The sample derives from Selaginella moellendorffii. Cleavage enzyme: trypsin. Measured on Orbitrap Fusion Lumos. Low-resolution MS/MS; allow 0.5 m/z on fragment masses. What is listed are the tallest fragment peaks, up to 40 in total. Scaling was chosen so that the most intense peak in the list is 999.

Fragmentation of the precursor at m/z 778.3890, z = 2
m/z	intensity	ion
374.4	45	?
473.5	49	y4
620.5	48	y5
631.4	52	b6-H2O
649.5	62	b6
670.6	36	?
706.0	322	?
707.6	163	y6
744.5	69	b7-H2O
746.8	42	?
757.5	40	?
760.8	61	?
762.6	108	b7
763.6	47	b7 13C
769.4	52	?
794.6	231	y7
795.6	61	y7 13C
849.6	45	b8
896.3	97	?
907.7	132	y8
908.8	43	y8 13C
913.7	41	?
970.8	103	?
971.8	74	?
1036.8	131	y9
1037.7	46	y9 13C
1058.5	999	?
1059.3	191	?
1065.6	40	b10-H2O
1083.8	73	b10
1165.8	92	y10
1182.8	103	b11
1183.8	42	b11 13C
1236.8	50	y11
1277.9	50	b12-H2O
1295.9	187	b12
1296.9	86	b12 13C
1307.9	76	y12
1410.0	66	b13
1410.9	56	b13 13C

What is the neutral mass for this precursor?
Multiplying (m/z − 1.00728) by 2 gives a neutral mass of 1554.763 Da.

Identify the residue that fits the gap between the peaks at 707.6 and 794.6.
The match is serine (S): gap 87.0, residue mass 87.0.

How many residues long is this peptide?
The peptide is 14 residues long.

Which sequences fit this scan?
TFAAEEISSM[Oxidation]VLNK - secure

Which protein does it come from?
Uncharacterized protein (SELMODRAFT_187834, D8RBE2), residues 115 to 128.

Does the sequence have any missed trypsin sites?
Count: 0.

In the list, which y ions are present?
y4, y5, y6, y7, y8, y9, y10, y11 and y12.